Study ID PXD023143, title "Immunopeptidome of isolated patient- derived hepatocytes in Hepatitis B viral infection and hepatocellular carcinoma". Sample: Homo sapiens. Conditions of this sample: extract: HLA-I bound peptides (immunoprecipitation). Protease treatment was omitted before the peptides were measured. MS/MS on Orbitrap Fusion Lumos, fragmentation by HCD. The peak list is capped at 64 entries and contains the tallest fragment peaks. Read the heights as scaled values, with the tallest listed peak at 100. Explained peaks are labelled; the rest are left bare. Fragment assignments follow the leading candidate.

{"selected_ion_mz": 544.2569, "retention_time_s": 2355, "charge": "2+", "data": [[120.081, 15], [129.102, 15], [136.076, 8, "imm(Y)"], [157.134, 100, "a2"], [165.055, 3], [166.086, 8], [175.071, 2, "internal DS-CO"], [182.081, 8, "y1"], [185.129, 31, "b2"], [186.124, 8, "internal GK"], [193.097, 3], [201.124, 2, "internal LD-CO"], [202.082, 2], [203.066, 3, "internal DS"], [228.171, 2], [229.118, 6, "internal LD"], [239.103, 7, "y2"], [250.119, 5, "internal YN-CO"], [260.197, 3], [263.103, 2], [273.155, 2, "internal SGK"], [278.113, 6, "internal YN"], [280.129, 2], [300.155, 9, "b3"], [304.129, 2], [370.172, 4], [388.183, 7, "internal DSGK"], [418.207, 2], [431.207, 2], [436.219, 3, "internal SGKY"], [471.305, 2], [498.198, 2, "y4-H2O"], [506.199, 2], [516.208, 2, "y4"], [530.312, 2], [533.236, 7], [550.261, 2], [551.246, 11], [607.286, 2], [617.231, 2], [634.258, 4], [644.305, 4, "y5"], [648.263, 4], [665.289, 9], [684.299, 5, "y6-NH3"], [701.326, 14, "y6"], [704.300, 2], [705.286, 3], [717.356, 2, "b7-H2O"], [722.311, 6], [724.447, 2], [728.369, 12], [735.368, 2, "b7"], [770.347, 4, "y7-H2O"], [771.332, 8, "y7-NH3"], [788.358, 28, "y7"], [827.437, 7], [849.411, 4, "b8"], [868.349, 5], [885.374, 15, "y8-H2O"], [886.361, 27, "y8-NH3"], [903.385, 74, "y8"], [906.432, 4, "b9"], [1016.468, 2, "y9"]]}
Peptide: ALDSGKYNGY, probability 99%
Intensity explained: 73%
Bond coverage: 9 of 9
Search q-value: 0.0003
Precursor neutral mass: 1086.499 Da